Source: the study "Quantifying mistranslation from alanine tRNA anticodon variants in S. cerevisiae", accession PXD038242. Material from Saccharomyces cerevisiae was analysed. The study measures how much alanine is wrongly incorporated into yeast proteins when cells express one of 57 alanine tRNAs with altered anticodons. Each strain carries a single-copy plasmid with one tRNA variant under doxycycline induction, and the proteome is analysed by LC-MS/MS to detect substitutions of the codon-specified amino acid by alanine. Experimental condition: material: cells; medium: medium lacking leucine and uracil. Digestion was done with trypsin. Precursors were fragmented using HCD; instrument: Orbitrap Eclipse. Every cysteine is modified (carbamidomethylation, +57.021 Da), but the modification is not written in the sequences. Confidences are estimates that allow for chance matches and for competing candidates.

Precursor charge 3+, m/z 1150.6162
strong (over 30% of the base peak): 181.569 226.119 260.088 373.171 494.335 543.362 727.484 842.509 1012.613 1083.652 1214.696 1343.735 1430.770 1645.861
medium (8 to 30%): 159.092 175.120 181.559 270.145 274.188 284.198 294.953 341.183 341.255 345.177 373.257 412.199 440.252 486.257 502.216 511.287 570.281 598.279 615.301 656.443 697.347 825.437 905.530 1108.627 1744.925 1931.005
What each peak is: y1+ +R at 175.120 | y2+ +V at 274.188 | y3+ +V at 373.257 | y4+ +K(+42.01) at 543.362 | y5+ +I at 656.443 | y6+ +A at 727.484 | y7+ +D at 842.509 | y8+ +K(+42.01) at 1012.613 | y9+ +A at 1083.652 | y10+ +M at 1214.696 | y11+ +E at 1343.735 | y12+ +S at 1430.770 | y14+ +SQ at 1645.861 | y15+ +V at 1744.925 | y16+ +W at 1931.005 | b3+ +SGD at 260.088 | b4+ +I at 373.171 | b5+ +I at 486.257 | b6+ +E at 615.301 | b8+ +PL at 825.437 | b10+ +LK(+42.01) at 1108.627 | a4+ at 345.177 | internal-PQ at 226.119 | internal-LK(+42.01) at 284.198 | internal-PQW at 412.199 | internal-PLLK(+42.01) at 494.335 | internal-PQWW at 598.279 | internal-PQWWV at 697.347 | imm. W at 159.092
First choice: SGDIIEPLLK(+42.01)PQWWVSQSEMAK(+42.01)DAIK(+42.01)VVR
Estimated confidence: good
Precursor error: +5.9 ppm; Backbone bonds with an ion: 21 of 28; Species: Saccharomyces cerevisiae; Precursor neutral mass: 3448.827 Da; Residues the ladder does not order: S1-D3, P7-L8, L9-K10, P11-W13, S16-Q17